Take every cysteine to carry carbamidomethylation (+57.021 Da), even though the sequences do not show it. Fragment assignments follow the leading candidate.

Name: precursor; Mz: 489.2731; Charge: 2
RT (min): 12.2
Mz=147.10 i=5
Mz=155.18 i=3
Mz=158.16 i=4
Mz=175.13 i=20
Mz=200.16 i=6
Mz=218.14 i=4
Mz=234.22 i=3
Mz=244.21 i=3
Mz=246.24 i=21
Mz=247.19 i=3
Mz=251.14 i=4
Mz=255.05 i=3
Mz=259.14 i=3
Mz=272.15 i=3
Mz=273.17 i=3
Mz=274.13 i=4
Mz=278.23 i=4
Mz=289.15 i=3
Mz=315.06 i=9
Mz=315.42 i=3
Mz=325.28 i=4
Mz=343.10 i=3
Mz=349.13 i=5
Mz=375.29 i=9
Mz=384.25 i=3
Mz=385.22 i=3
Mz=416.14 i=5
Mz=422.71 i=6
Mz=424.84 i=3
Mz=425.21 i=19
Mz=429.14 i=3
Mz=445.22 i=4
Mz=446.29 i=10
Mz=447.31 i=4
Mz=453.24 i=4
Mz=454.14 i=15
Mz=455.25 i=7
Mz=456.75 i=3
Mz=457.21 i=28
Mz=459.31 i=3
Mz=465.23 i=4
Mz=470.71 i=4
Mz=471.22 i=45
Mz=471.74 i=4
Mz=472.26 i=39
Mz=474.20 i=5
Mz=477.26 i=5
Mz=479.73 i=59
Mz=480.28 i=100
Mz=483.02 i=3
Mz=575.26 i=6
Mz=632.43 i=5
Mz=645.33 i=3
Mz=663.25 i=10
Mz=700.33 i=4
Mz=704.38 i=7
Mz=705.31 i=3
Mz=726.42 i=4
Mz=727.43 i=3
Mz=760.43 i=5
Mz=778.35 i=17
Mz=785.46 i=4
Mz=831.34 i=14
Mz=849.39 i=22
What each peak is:
- 147.10: y1
- 218.14: y2
- 445.22: y4
- 645.33: y6
- 849.39: y8
- 425.21: y8^2
- 632.43: b6
- 760.43: b7
- 831.34: b8
- 200.16: y2-H2O
- 315.06: b3-H2O
- 158.16: a2
- 480.28: p-H2O^2
Match: KGM[Oxidation]TVVQAK
Conf.: 99%
Modified residues: oxidation on M3
Formula: C41H76N12O13S
Monoisotopic mass: 976.5376 Da
Cleavages seen: 6 of 8
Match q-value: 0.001
Order not shown by the fragments: G2-M3, T4-V5

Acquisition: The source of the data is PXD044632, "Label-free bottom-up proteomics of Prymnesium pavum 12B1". Species: Prymnesium parvum. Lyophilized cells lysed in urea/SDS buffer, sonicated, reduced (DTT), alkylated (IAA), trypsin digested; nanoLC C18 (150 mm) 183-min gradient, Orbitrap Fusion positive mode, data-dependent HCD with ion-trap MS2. Recorded for this sample: strain: 12B1; material: lyophilized cell pellet; extract: tryptic peptides (urea/SDS lysate). Proteins were subjected to digestion with trypsin. Instrument = Orbitrap Fusion; fragmentation = CID. Fragments were measured at unit resolution, so match them within 0.5 m/z.